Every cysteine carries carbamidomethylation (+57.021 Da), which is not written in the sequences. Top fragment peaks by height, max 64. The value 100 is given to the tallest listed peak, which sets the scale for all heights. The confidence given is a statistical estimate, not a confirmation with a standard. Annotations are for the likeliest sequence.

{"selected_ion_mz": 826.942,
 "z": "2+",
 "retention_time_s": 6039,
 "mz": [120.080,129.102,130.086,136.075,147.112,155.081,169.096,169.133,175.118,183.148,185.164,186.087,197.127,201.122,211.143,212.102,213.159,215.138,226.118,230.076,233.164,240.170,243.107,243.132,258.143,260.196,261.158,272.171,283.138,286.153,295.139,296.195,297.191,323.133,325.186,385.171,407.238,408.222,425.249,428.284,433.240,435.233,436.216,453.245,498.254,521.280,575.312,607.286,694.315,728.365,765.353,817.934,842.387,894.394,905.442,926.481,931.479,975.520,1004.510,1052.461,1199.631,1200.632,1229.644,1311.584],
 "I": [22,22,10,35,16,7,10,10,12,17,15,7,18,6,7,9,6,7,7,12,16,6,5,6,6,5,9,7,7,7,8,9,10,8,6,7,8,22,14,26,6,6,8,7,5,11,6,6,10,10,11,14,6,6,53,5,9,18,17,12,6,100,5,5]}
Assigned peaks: 175.118: y1 +R, 521.280: y4 +FQA, 905.442: y8, 1004.510: y9 +V, 1200.632: y11 +PV, 186.087: b2 +QG, 243.107: b3 +G, 453.245: b5 +PI, 323.133: b4-NH3, 435.233: b5-H2O, 436.216: b5-NH3, 425.249: a5, 817.934: parent-H2O^2, 212.102: int(GGP), 296.195: int(PVV), 325.186: int(GGPI), 385.171: int(PTAD), 120.080: imm F
Proposed peptide: QGGPIPVVPTADFQAR (0.90)
Formula: C74H117N21O22
Backbone bonds with an ion: 7 of 15

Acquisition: Taxon: Sparus aurata. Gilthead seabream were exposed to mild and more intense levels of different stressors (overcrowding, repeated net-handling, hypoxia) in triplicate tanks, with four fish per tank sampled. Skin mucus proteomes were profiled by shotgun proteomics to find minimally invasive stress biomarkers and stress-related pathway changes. Experimental condition: material: skin mucus; treatment: hypoxia. Digestion of the proteins employed trypsin. The measurements were made on Q Exactive.